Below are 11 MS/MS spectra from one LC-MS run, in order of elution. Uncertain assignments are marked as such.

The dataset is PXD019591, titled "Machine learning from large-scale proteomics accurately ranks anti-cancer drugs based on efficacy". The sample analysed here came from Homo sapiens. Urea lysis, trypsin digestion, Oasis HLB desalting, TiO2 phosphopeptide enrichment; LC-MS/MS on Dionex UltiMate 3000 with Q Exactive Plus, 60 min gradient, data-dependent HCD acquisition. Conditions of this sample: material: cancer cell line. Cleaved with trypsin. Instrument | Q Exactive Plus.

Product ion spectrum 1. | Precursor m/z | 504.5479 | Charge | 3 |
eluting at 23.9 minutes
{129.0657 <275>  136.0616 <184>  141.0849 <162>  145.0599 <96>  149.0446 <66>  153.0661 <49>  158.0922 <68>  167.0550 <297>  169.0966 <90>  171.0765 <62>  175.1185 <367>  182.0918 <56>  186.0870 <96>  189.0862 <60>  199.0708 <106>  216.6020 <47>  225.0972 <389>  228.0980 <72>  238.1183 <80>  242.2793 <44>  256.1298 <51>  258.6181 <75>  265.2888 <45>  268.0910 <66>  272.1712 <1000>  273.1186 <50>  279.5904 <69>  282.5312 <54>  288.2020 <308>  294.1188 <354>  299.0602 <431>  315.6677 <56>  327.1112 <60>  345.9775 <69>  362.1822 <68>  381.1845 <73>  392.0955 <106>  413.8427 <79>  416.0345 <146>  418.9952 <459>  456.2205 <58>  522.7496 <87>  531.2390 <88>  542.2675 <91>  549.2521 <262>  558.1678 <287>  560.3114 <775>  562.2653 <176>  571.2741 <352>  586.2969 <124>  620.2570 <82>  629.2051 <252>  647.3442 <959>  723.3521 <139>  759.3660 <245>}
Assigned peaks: 129.0657 [b2], 158.0922 [a3], 175.1185 [y1], 186.0870 [b3], 238.1183 [int SPA-H2O], 256.1298 [int SPA], 272.1712 [y2], 273.1186 [b4], 362.1822 [y7-H3PO4++], 522.7496 [y10-H3PO4++], 571.2741 [y11-H3PO4++], 586.2969 [y6-H3PO4], 620.2570 [y11++], 723.3521 [y7-H3PO4]
ID: AGGSPASYHGSTS(+79.97)PR
Match confidence: 60%
Next best: AGGSPASYHGS(+79.97)TSPR (30%); AGGSPASYHGST(+79.97)SPR (10%)
The fragments leave the site open.
Precursor neutral mass: 1510.622 Da

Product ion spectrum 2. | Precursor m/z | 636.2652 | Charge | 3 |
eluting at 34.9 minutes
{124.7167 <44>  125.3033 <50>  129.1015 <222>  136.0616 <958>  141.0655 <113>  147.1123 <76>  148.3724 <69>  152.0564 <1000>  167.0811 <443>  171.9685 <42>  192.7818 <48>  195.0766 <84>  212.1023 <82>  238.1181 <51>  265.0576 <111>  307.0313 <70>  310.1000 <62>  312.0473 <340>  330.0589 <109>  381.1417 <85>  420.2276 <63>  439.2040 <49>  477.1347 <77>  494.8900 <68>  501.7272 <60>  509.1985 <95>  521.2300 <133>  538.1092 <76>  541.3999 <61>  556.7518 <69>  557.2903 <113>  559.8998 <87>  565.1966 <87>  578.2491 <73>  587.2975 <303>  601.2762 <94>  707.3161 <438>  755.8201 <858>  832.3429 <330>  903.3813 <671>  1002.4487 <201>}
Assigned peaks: -
ID: unknown
Precursor neutral mass: 1905.774 Da

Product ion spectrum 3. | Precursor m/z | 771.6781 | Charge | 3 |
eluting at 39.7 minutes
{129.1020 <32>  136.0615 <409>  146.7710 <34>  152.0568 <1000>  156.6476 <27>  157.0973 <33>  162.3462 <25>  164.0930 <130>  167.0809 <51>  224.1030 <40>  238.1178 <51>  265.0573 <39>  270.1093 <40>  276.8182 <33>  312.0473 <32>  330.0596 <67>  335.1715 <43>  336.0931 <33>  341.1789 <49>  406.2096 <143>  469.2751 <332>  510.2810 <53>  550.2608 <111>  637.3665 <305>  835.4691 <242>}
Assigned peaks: 129.1020 [y1-H2O], 270.1093 [b3-H2O], 336.0931 [int PAS(+79.97)], 469.2751 [y4], 550.2608 [y10++], 637.3665 [y6], 835.4691 [y8]
ID: ESAAPAS(+79.97)PAPSPAPS(+79.97)PTPAPPQK
Match confidence: 15%
Next best: ESAAPAS(+79.97)PAPS(+79.97)PAPSPTPAPPQK (10%); ESAAPASPAPS(+79.97)PAPS(+79.97)PTPAPPQK (10%); ES(+79.97)AAPASPAPSPAPS(+79.97)PTPAPPQK (10%)
The fragments leave the site open.
Precursor neutral mass: 2312.012 Da

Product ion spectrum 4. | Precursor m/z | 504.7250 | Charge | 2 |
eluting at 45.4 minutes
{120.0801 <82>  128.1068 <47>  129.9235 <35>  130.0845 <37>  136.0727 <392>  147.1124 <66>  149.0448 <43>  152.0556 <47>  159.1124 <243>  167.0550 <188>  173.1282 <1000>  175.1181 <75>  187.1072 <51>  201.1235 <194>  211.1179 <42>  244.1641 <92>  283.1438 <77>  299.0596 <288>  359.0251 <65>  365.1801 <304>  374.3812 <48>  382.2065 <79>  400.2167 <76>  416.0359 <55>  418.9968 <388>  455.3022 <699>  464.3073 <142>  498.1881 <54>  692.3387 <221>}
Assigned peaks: 120.0801 [imm(F)], 130.0845 [y1-NH3], 136.0727 [imm(Y)], 147.1124 [y1], 173.1282 [a2], 201.1235 [b2], 244.1641 [y2], 400.2167 [y4-H3PO4], 498.1881 [y4]
ID: SIYFSS(+79.97)PK
Match confidence: 55%
Next best: SIYFS(+79.97)SPK (35%)
The fragments leave the site open.
Precursor neutral mass: 1007.435 Da

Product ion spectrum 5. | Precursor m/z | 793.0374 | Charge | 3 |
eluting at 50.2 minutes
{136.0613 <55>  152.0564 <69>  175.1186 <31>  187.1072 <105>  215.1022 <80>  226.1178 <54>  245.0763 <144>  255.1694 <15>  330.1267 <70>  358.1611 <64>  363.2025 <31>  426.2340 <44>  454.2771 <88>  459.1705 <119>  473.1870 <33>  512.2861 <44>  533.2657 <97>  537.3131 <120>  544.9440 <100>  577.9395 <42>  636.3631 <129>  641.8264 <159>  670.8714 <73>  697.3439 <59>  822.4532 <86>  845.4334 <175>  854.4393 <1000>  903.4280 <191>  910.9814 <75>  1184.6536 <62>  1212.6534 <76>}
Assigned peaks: 175.1186 [y1], 187.1072 [a2], 215.1022 [b2], 226.1178 [int QP], 245.0763 [int DE], 330.1267 [b3], 358.1611 [int DEL], 426.2340 [int PSLQ], 459.1705 [b4], 533.2657 [y5], 641.8264 [y13-H3PO4++], 854.4393 [y17-H3PO4++], 903.4280 [y17++], 910.9814 [y18-H3PO4++]
ID: DVDELPSLQPSVGS(+79.97)PSRPSSSR
Match confidence: 55%
Next best: DVDELPSLQPS(+79.97)VGSPSRPSSSR (20%); DVDELPSLQPSVGSPS(+79.97)RPSSSR (15%)
The fragments leave the site open.
Precursor neutral mass: 2376.090 Da

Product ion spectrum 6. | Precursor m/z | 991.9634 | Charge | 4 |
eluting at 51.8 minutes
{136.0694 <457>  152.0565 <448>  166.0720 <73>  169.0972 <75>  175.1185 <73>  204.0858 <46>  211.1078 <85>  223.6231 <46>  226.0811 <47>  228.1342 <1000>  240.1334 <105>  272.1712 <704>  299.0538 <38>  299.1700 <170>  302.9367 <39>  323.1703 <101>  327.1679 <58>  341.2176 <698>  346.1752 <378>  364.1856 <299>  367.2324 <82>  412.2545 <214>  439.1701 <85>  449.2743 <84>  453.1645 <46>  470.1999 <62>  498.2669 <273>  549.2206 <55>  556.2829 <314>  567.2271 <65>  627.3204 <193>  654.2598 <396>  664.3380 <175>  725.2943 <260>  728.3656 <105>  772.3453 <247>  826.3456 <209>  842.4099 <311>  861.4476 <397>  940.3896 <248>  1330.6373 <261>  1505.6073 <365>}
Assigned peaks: 169.0972 [int AP], 175.1185 [y1], 211.1078 [b2-NH3], 228.1342 [b2], 240.1334 [int APA], 272.1712 [y2], 299.1700 [int NLA], 341.2176 [b3], 412.2545 [b4], 439.1701 [y3], 470.1999 [int PSGNN], 549.2206 [y4-H2O], 556.2829 [y5-H3PO4], 567.2271 [y4], 627.3204 [y6-H3PO4], 654.2598 [y5], 725.2943 [y6], 728.3656 [y7-H3PO4], 826.3456 [y7], 842.4099 [y8-H3PO4], 940.3896 [y8]
ID: LNLAPAATTSNEPSGNNPPTHLSLDPTNAENTASQS(+79.97)PR
Match confidence: 90%
Mods: phosphorylation on S36; Monoisotopic mass: 3963.8236 Da; Cleavages seen: 11 of 37; Precursor neutral mass: 3963.824 Da

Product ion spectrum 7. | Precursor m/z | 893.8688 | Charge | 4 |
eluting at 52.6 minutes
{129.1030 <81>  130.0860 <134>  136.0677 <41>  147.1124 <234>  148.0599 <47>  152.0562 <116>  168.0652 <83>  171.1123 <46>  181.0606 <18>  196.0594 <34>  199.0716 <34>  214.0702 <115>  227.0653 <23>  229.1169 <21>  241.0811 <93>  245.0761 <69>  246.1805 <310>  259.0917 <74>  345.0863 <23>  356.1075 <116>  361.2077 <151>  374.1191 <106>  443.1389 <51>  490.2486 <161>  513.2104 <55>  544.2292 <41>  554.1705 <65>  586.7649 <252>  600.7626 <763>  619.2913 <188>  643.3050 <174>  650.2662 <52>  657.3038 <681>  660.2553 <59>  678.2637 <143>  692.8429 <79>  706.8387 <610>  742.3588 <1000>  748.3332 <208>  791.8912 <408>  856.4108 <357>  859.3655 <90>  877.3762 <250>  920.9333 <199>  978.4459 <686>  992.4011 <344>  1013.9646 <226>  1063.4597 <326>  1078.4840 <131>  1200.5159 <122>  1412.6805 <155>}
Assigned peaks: -
ID: none found
Precursor neutral mass: 3571.446 Da

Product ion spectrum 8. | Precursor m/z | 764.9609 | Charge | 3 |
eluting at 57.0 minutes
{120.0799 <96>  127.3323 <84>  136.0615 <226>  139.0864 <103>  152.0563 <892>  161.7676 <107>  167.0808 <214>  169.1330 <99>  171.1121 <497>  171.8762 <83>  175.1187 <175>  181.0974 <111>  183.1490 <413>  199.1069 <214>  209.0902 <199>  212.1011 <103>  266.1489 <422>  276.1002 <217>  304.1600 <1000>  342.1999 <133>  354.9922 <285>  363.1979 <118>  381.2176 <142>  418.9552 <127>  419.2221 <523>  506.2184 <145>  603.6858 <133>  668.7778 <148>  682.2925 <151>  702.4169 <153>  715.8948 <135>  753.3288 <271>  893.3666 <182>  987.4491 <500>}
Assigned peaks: 120.0799 [imm(F)], 171.1121 [a2], 175.1187 [y1], 181.0974 [b2-H2O], 199.1069 [b2], 304.1600 [y2], 506.2184 [y4]
ID: TPLSFTNPLHS(+79.97)DDS(+79.97)DSDER
Match confidence: 25%
Next best: TPLS(+79.97)FTNPLHS(+79.97)DDSDSDER (10%); TPLS(+79.97)FTNPLHSDDS(+79.97)DSDER (10%); T(+79.97)PLSFTNPLHSDDS(+79.97)DSDER (10%)
The fragments leave the site open.
Precursor neutral mass: 2291.861 Da

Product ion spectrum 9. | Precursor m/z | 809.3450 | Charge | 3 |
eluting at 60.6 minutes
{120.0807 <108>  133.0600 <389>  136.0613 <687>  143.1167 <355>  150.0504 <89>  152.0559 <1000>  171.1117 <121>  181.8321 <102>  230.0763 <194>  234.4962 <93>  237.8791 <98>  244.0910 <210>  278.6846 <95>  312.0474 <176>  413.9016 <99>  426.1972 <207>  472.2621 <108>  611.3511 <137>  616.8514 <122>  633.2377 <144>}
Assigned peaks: -
ID: unassigned
Precursor neutral mass: 2425.013 Da

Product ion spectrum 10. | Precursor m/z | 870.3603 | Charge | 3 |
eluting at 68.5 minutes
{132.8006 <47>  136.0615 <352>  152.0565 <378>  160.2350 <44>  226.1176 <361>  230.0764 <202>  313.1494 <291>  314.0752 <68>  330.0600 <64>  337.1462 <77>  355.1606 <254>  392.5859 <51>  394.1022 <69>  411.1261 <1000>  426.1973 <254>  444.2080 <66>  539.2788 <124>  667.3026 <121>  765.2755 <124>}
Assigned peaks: 226.1176 [int PQ], 230.0764 [b2], 313.1494 [y3-H3PO4], 314.0752 [y2], 355.1606 [int PQE], 394.1022 [y3-NH3], 411.1261 [y3], 426.1973 [b4-H2O], 444.2080 [b4], 539.2788 [b5-H2O], 667.3026 [y6-H3PO4], 765.2755 [y6]
ID: DNLTLWTADNAGEEGGEAPQEPQS(+79.97)
Match confidence: 60%
Precursor neutral mass: 2608.059 Da

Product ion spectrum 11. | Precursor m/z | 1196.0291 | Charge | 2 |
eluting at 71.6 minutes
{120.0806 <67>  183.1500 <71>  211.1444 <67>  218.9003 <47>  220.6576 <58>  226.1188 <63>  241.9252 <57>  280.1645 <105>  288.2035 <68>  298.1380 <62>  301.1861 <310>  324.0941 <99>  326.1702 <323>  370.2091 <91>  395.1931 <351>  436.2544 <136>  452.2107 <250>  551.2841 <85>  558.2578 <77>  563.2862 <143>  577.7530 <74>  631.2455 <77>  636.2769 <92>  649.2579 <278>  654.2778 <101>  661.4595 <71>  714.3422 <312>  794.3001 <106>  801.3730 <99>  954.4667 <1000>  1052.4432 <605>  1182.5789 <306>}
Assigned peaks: 183.1500 [int PL-CO], 211.1444 [int PL], 226.1188 [b3-H3PO4], 301.1861 [y3], 324.0941 [b3], 326.1702 [int PLD], 370.2091 [y4-H3PO4], 436.2544 [b5-H3PO4], 551.2841 [b6-H3PO4], 631.2455 [b6-H2O], 649.2579 [b6], 714.3422 [b7-H3PO4], 794.3001 [b7-H2O], 801.3730 [b8-H3PO4], 954.4667 [y10-H3PO4], 1052.4432 [y10], 1182.5789 [y12-H3PO4]
ID: VGS(+79.97)PLDYSLVDLPSTNGQS(+79.97)PGK
Match confidence: 85%
Mods: phosphorylation on S3 and phosphorylation on S19; Monoisotopic mass: 2390.0444 Da; Cleavages seen: 4 of 21; Precursor neutral mass: 2390.044 Da